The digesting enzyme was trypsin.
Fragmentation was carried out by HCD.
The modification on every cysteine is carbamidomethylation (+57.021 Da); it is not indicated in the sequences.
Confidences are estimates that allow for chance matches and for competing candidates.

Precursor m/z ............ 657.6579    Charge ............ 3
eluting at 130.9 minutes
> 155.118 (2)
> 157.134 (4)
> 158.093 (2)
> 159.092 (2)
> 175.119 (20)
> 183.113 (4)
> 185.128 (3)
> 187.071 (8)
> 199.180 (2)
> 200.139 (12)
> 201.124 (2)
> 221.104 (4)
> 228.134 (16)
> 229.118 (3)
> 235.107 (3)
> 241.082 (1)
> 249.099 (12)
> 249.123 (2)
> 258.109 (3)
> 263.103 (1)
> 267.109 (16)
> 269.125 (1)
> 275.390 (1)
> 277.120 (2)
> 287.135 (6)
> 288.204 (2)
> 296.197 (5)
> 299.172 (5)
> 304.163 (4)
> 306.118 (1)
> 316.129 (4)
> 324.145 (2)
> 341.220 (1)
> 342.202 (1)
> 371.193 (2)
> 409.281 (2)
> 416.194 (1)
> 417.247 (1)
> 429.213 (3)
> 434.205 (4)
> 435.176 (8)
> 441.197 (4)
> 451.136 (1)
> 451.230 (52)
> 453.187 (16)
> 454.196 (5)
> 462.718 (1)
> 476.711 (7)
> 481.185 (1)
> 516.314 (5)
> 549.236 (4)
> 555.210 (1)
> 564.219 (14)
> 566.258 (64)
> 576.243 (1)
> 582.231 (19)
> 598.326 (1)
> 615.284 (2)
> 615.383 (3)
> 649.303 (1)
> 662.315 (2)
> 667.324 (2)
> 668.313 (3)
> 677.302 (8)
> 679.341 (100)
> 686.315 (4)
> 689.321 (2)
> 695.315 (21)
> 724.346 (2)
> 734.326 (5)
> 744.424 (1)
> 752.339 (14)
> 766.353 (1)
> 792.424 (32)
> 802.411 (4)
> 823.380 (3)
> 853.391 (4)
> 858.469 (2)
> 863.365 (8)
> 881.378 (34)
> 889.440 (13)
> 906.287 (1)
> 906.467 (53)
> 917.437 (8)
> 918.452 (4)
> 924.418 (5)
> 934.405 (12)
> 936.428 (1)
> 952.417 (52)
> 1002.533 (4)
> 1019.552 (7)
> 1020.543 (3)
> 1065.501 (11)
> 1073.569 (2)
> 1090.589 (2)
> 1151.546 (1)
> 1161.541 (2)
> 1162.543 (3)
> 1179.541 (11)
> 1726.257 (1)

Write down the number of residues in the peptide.
16 residues in total.

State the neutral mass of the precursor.
First m/z − 1.00728, then × 3: 1969.952 Da.

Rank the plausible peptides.
EHWELGEALNIIDFER [0.99]

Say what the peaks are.
157.13 internal AL-28 | 158.09 y1-17 | 159.09 immonium W | 175.12 y1 | 185.13 internal AL | 187.07 internal GE | 200.14 internal LN-28 | 201.12 internal ID-28 | 228.13 internal LN | 229.12 internal ID | 235.11 internal DF-28 | 249.10 b2-18 | 249.12 internal FE-28 | 258.11 internal GEA | 263.10 internal DF | 267.11 b2 | 277.12 internal FE | 287.14 y2-17 | 299.17 internal ALN | 304.16 y2 | 316.13 internal WE | 324.15 internal HW | 341.22 internal LNI | 342.20 internal IID | 371.19 internal LGEA | 429.21 internal WEL | 434.21 y3-17 | 435.18 b3-18 | 441.20 b7^2 | 451.23 y3 | 453.19 b3 | 476.71 b8^2 | 549.24 y4-17 | 564.22 b4-18 | 566.26 y4 | 582.23 b4 | 662.32 y5-17 | 667.32 a5 | 677.30 b5-18 | 679.34 y5 | 695.32 b5 | 724.35 a6 | 734.33 b6-18 | 752.34 b6 | 792.42 y6 | 863.37 b7-18 | 881.38 b7 | 889.44 y7-17 | 906.47 y7 | 924.42 a8 | 934.41 b8-18 | 952.42 b8 | 1002.53 y8-17 | 1019.55 y8 | 1065.50 b9 | 1073.57 y9-17 | 1090.59 y9 | 1151.55 a10 | 1161.54 b10-18 | 1179.54 b10